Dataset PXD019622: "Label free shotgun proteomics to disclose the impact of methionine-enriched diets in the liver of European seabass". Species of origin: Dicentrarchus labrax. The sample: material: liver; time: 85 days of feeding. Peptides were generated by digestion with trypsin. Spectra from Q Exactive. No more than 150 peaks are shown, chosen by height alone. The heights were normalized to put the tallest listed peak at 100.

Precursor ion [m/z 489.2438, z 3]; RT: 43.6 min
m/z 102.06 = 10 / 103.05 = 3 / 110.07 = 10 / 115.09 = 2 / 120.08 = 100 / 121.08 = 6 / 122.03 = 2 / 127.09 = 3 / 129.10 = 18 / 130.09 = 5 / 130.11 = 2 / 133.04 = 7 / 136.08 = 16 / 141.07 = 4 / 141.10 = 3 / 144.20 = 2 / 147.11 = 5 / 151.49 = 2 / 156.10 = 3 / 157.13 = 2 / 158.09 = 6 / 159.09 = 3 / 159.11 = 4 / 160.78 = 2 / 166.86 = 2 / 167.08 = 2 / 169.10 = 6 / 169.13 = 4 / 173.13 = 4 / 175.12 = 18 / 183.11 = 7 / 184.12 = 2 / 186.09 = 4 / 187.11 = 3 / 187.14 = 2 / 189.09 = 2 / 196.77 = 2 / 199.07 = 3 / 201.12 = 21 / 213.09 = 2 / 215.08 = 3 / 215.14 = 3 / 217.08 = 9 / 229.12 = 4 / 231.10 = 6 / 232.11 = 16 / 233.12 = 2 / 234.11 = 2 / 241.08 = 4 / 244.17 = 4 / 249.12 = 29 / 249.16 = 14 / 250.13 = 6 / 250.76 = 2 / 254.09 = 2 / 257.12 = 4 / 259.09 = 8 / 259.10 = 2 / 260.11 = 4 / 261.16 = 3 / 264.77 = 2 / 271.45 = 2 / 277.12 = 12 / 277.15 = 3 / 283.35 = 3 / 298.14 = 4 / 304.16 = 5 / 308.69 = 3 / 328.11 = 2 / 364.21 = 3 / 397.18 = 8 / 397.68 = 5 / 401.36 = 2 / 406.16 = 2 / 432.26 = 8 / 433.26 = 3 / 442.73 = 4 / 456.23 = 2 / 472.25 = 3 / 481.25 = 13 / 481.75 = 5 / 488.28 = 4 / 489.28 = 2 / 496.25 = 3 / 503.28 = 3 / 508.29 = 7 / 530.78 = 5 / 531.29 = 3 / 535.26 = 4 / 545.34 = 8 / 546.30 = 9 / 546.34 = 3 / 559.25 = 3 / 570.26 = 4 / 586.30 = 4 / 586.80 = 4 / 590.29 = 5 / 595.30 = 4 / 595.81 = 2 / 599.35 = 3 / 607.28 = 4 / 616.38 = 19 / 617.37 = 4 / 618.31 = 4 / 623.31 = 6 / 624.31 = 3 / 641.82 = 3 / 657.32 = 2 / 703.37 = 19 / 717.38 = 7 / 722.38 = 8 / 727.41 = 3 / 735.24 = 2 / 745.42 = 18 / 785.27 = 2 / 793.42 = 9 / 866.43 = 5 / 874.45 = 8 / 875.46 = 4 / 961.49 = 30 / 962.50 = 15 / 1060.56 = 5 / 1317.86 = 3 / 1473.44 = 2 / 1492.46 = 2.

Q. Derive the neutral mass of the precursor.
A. The neutral mass is 1464.710 Da, from (m/z − 1.00728) × 3.

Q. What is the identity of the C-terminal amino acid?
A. Arginine (R).

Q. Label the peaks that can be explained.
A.
175.12 y1
304.16 y2
432.26 y3
545.34 y4
616.38 y5
308.69 y5 2+
745.42 y6
874.45 y7
961.49 y8
481.25 y8 2+
1060.56 y9
530.78 y9 2+
595.30 y10 2+
277.12 b2
406.16 b3
158.09 y1-NH3
599.35 y5-NH3
727.41 y6-H2O
364.21 y6-H2O 2+
472.25 y8-H2O 2+
586.30 y10-H2O 2+
259.10 b2-H2O
249.12 a2
159.11 internal-VS-CO
169.10 internal-VS-H2O
187.11 internal-VS
189.09 internal-SE-CO
199.07 internal-SE-H2O
201.12 internal-EV-CO
217.08 internal-SE
229.12 internal-EV
231.10 internal-EE-CO
241.08 internal-EE-H2O
259.09 internal-EE
102.06 immonium E
120.08 immonium F
121.08 immonium F isotope
250.13 a2 isotope
433.26 y3 isotope
481.75 y8 2+ isotope
531.29 y9 2+ isotope
546.34 y4 isotope
586.80 y10-H2O 2+ isotope
595.81 y10 2+ isotope
875.46 y7 isotope
962.50 y8 isotope

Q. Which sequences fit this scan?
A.
* FEEVSEEALKER: 99%

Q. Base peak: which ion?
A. The annotation at m/z 120.08 is immonium F, which stands for the immonium ion of phenylalanine.